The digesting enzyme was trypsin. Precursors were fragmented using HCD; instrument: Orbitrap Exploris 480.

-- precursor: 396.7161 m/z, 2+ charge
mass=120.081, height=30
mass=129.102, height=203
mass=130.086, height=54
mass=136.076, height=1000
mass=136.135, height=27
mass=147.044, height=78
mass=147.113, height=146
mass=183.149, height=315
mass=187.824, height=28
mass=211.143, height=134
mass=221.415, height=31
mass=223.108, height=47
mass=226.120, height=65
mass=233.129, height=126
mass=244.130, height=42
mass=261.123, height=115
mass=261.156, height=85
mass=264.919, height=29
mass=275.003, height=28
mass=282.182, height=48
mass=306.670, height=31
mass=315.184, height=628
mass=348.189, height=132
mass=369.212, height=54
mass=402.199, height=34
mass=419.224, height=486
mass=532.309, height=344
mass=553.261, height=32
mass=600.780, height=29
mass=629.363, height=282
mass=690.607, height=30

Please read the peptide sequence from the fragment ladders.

The precursor ion at m/z 396.7161 carries charge 2+, so its neutral mass is 791.418 Da.

The y series goes from the C-terminus, and its starting value is water plus a proton (19.018):
y1 147.113: +128.095 = K
y2 261.156: +114.043 = N
y3 348.189: +87.033 = S
y4 419.224: +71.035 = A
y5 532.309: +113.085 = L/I
y6 629.363: +97.054 = P
How far from the last y ion to MH+? 163.06 = Y

Calculated mass 791.418 Da; matched peptide YPIASNK. The mass differences alone cannot distinguish L from I.

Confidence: 0.99
Fragment matches:
y1-H2O	129.102
y1-NH3	130.086
imm(Y)	136.076
y1	147.113
int. PI-CO	183.149
int. PI	211.143
a2	233.129
y2-NH3	244.130
b2	261.123
y2	261.156
int. PIA	282.182
y6-NH3^2	306.670
y6^2	315.184
y3	348.189
int. PIAS	369.212
y4-NH3	402.199
y4	419.224
y5	532.309
y6	629.363